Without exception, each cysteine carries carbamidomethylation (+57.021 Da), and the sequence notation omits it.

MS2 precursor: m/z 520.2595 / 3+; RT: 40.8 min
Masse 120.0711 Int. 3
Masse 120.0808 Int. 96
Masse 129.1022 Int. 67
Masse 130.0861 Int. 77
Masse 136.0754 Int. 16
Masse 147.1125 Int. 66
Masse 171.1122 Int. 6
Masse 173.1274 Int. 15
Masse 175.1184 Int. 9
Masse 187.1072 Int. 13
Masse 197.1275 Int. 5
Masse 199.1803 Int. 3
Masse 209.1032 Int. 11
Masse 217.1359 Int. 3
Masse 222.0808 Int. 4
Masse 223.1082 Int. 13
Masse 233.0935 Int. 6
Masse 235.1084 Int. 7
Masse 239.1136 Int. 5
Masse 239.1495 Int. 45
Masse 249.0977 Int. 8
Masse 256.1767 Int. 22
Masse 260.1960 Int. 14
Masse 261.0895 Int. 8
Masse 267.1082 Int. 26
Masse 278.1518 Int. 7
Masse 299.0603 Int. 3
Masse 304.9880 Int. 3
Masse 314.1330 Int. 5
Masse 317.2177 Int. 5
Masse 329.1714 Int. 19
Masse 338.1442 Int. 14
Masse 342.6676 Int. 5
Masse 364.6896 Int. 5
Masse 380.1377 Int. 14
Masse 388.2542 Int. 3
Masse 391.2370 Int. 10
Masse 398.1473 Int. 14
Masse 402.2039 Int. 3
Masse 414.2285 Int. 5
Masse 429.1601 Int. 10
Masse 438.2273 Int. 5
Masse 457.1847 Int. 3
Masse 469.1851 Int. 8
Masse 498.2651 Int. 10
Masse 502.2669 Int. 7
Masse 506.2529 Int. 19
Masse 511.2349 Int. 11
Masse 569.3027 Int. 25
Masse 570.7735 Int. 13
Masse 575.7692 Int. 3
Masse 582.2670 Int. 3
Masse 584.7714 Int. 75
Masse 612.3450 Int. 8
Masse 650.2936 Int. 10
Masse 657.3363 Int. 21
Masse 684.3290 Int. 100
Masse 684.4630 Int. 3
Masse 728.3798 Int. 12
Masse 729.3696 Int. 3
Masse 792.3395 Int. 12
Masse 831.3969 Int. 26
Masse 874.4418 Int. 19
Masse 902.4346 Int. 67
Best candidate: VRPTDDFAHEMIK
Probability correct: 99%
Mods: none | Theoretical neutral mass: 1557.7610 Da | Explained intensity: 82% | Bonds covered: 8 of 12 | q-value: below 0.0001 | Source protein: Kinesin-like protein KIF9 (Kif9, Q9WV04) | Precursor neutral mass: 1557.757 Da
Peak identities: 684.3290 -> b(6) | 120.0808 -> b(2)-NH3²⁺ | 130.0861 -> y(1)-NH3 | 584.7714 -> b(10)²⁺ | 902.4346 -> b(8) | 129.1022 -> y(1)-H2O | 147.1125 -> y(1) | 239.1495 -> b(2)-NH3 | 831.3969 -> b(7) | 267.1082 -> int. HE | 569.3027 -> b(5) | 256.1767 -> b(2) | 657.3363 -> y(5) | 874.4418 -> a(8) | 329.1714 -> y(5)²⁺ | 380.1377 -> int. HEM-H2O | 260.1960 -> y(2) | 398.1473 -> int. HEM | 338.1442 -> int. AHE | 728.3798 -> y(6) | 511.2349 -> int. HEMI | 209.1032 -> int. AH | 650.2936 -> b(11)²⁺ | 429.1601 -> int. PTDD | 391.2370 -> y(3) | 469.1851 -> int. AHEM | 261.0895 -> int. EM | 249.0977 -> int. HE-H2O | 502.2669 -> y(4)-H2O | 233.0935 -> int. EM-CO | 364.6896 -> y(6)²⁺ | 438.2273 -> y(7)²⁺ | 239.1136 -> int. HE-CO | 314.1330 -> int. PTD | 342.6676 -> b(6)²⁺ | 575.7692 -> b(10)-H2O²⁺

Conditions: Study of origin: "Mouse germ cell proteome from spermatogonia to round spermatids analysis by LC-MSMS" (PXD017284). The analysed material came from Mus musculus. Conditions of this sample: material: male germ cells; time: round spermatids; fraction: fraction 1. For digestion, trypsin was used. Mass spectrometer: Q Exactive HF. Fragmentation method: HCD.